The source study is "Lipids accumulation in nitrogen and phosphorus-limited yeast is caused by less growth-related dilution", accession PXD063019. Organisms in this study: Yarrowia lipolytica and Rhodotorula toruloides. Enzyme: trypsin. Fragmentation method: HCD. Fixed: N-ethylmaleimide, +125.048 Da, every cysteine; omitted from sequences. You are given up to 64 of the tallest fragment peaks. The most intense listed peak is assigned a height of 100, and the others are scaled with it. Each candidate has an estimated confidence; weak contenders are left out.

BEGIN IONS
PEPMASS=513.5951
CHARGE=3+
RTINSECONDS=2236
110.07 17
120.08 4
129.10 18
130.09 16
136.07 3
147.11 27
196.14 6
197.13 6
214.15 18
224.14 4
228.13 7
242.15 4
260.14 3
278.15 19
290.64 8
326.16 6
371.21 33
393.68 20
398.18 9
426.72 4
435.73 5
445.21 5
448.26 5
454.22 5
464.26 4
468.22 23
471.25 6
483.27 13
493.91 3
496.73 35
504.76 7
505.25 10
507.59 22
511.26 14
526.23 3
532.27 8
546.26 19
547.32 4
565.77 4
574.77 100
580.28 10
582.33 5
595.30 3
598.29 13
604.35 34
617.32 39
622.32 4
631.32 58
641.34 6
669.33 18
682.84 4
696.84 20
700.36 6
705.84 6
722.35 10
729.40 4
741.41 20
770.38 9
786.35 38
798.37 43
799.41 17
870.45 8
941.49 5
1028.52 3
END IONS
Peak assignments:
m/z 147.11: y1 +K
m/z 278.15: y2 +M
m/z 448.26: y4 +GI
m/z 547.32: y5 +V
m/z 604.35: y6 +G
m/z 741.41: y7 +H
m/z 371.21: y7^2
m/z 870.45: y8 +E
m/z 435.73: y8^2
m/z 941.49: y9 +A
m/z 471.25: y9^2
m/z 1028.52: y10 +S
m/z 398.18: b4
m/z 511.26: b5 +I
m/z 598.29: b6 +S
m/z 669.33: b7 +A
m/z 798.37: b8 +E
m/z 468.22: b9^2 +H
m/z 496.73: b10^2 +G
m/z 546.26: b11^2 +V
m/z 574.77: b12^2 +G
m/z 631.32: b13^2 +I
m/z 696.84: b14^2 +M
m/z 129.10: y1-H2O
m/z 130.09: y1-NH3
m/z 260.14: y2-H2O
m/z 426.72: y8-H2O^2
m/z 682.84: y14-H2O^2
m/z 580.28: b6-H2O
m/z 290.64: b6-H2O^2
m/z 326.16: b7-H2O^2
m/z 565.77: b12-H2O^2
m/z 483.27: a5
m/z 641.34: a7
m/z 770.38: a8
m/z 507.59: parent-H2O^3
m/z 110.07: Imm-H
Proposed sequence: RN(-nh3)GSISAEHGVGIMK (0.70); or something else (0.30)
Measured neutral mass: 1537.763 Da